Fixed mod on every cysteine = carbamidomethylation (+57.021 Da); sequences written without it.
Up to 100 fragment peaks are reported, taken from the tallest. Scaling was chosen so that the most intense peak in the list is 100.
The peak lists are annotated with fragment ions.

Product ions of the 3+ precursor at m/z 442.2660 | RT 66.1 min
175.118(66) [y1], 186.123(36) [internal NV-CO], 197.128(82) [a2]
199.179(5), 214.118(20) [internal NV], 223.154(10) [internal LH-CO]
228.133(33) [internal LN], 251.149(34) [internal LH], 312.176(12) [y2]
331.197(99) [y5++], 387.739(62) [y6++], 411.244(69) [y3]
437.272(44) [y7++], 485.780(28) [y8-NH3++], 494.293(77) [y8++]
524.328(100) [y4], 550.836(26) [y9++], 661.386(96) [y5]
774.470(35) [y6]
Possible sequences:
1) (-17.03)-QLLNVLHIVHR 0.99
Modified residues: cyclisation to pyroglutamate on the N-terminus
Formula: C61H101N19O14
Calculated mass: 1323.7775 Da
Explained intensity: 99%
Bonds covered: 9 of 10
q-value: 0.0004
Measured neutral mass: 1323.776 Da
Residues the ladder does not order: Q1-L2

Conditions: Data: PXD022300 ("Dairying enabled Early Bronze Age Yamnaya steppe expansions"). Recorded for this sample: organism: Homo sapiens; material: dental calculus (ancient). Protease used: trypsin. Which instrument? Q Exactive HF.